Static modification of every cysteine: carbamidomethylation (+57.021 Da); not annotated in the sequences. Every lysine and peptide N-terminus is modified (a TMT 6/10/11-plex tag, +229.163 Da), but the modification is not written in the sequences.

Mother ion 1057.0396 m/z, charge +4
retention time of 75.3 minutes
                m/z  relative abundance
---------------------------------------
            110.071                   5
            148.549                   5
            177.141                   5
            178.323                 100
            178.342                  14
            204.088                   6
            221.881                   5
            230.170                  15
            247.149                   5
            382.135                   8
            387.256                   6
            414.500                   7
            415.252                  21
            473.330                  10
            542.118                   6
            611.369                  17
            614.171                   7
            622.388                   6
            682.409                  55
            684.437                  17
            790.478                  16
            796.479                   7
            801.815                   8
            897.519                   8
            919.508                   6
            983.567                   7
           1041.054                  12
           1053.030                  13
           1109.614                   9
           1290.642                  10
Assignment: GQPVAPYNTTQFLMDDHDQEEPDLKTGLYSK, probability 0.90
Modified residues: only the fixed ones; Chemical formula: C179[13C]12H293N42[15N]3O60S; Calculated monoisotopic mass: 4224.1294 Da; Mass error: -0.0 ppm; Share of listed intensity explained: 48%; Protein: Protein HEXIM1 (HEXIM1, O94992); Protein's organism: Homo sapiens
Peak labels:
- y5, 796.48
- y6, 897.52
- y8(2+), 684.44
- y10(2+), 790.48
- y12(2+), 919.51
- y13(2+), 983.57
- y14(2+), 1041.05
- y15(2+), 1109.61
- b2, 415.25
- b4, 611.37
- b5, 682.41
- a2, 387.26
- H immonium, 110.07
- cleaved tag, 230.17

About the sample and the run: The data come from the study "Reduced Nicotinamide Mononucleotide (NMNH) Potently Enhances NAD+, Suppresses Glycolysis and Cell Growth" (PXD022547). The sample is from Homo sapiens. Sample conditions: material: cultured cells. Proteins were digested with trypsin. Acquisition details: instrument Orbitrap Fusion Lumos, fragmentation HCD.